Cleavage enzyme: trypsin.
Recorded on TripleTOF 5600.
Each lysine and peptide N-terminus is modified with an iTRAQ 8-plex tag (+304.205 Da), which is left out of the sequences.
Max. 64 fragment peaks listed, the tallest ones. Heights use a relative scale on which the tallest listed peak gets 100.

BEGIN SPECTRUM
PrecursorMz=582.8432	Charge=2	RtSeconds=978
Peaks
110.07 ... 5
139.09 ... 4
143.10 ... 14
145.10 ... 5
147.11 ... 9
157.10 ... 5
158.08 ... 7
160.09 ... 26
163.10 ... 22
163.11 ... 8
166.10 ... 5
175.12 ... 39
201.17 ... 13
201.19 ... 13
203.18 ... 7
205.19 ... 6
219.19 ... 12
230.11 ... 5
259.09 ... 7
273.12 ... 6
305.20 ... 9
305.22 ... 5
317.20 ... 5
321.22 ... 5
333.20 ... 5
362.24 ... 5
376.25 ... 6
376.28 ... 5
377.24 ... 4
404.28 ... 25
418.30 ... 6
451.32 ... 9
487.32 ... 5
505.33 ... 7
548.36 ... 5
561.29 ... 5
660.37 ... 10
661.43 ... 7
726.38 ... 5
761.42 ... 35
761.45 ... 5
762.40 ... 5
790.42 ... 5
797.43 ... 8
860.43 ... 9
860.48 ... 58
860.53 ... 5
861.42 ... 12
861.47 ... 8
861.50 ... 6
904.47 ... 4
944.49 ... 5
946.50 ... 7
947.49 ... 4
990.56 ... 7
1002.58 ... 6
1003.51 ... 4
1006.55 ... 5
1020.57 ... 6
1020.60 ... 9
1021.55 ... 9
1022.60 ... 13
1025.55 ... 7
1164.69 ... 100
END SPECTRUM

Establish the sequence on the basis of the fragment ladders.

The neutral mass calculated from the precursor m/z 582.8432 and charge 2+ is 1163.672 Da.

y ladder as read from the C-terminus, with water plus a proton (19.018) as the base:
y1 175.12: +156.10 = R
y? 561.29: +386.17 = a gap, left open
y? 660.37: +99.08 = V
y? 761.42: +101.05 = T
From the end of the y ladder to the whole peptide (MH+): 403.26 = V with the terminal +304.21

b ions read from the N-terminal end; the starting point is a proton (1.007):
b1 404.28: +403.27 = V with the terminal +304.21
b2 505.33: +101.05 = T
b? 661.43: +156.10 = a gap that may be R, or G + V (this step gives no order)

From b 661.43, y 561.29 and the neutral mass: 57.03 = G
From b 661.43, y 175.12 and the neutral mass: 329.14 = a gap, left open

Reading, N- to C-terminus: VTVG<gap 329.14>R (unresolved stretches are given as masses).

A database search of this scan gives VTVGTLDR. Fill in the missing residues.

The gap of 329.14 is TLD, calculated 329.159.
The whole peptide comes to 1163.682 Da, against 1163.672 measured.

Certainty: 0.99
Peak identities: y1 = 175.12, y2-17 = 273.12, a1 = 376.28, b1 = 404.28, b2-18 = 487.32, b2 = 505.33, y5 = 561.29, y6 = 660.37, b4 = 661.43, y7 = 761.42, b7 = 990.56, precursor = 1164.69